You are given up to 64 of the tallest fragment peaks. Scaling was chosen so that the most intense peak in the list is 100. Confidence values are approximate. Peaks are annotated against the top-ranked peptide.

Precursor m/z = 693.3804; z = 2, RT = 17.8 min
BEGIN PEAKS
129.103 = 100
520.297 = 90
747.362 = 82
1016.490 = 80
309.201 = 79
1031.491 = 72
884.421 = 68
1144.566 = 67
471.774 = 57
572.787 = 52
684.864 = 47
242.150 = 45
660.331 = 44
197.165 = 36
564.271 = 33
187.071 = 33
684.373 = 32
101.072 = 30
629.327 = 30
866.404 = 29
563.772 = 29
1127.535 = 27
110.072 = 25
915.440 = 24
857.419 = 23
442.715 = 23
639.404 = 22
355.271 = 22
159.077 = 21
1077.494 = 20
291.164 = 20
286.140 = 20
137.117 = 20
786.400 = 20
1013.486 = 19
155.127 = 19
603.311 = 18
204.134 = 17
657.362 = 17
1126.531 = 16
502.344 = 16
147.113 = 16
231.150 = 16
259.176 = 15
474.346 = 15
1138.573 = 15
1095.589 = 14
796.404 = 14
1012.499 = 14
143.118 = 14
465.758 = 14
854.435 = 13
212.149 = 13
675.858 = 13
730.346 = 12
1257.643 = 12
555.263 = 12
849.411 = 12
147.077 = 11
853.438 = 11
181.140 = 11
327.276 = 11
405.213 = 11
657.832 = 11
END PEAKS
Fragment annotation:
y1 +K 147.11
y2 +G 204.13
y3 +S 291.16
y4 +N 405.21
y6 +PT 603.31
y7 +G 660.33
y8 +S 747.36
y9 +H 884.42
y9++ 442.72
y10 +F 1031.49
y11 +I 1144.57
y11++ 572.79
y12 +I 1257.64
y12++ 629.33
b3 +KII 355.27
b4 +F 502.34
b5 +H 639.40
b10 1095.59
y1-H2O 129.10
y8-NH3 730.35
y9-H2O 866.40
y10-H2O 1013.49
y11-NH3 1127.54
y11-NH3++ 564.27
a3 327.28
a4 474.35
precursor-H2O++ 684.37
precursor-NH3++ 684.86
immonium H 110.07
Sequence: KIIFHSGPTNSGK (0.99)
Modified residues: none
Elemental formula: C62H100N18O18
Error: -0.0 ppm
Share of listed intensity explained: 52%
Bond coverage: 11 of 12
From protein: ATP-dependent RNA helicase SUPV3L1, mitochondrial (SUPV3L1, Q8IYB8)
Stretches of unproven order: P8-T9

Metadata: The material is from Homo sapiens. Recorded for this sample: extract: whole proteome; method: triplex SILAC (light/medium/heavy), basic reversed-phase fractionation, Q Exactive; silac mix: light DMSO, medium lenalidomide 1 uM, heavy lenalidomide 10 uM; fraction: 07. Cleavage enzyme: trypsin. Frag. method: HCD.